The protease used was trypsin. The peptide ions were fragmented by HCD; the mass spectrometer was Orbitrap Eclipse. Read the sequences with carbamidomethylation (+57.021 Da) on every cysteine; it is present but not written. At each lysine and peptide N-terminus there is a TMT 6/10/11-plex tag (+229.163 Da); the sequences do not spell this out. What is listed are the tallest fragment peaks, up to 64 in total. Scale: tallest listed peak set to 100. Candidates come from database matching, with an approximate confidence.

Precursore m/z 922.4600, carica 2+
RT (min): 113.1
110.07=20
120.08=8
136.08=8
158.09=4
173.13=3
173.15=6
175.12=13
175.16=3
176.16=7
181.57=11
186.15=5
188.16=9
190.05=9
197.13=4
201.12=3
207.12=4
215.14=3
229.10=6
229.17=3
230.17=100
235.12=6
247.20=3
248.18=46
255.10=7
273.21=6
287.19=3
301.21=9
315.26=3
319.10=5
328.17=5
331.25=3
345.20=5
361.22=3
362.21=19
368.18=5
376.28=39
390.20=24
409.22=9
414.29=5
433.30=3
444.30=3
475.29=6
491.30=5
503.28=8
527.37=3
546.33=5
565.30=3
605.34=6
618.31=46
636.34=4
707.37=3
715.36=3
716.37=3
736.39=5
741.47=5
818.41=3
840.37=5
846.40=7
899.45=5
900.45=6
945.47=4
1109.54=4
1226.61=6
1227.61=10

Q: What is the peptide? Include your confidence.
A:
  CLDPMVYMNDK (secure)

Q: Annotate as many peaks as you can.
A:
mz,ion
136.08,imm(Y)
230.17,tag ion
328.17,int(PMV)
362.21,a1
376.28,y1
390.20,b1
475.29,a2
491.30,y2
503.28,b2
605.34,y3
618.31,b3
715.36,b4
736.39,y4
818.41,a5
846.40,b5
899.45,y5
945.47,b6
1226.61,y8

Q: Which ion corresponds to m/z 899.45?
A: Peak at m/z 899.45, assigned y5: the last 5 residues (YMNDK), charge 1+.

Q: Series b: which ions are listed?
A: b1, b2, b3, b4, b5 and b6.

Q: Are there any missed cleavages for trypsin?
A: Zero missed sites.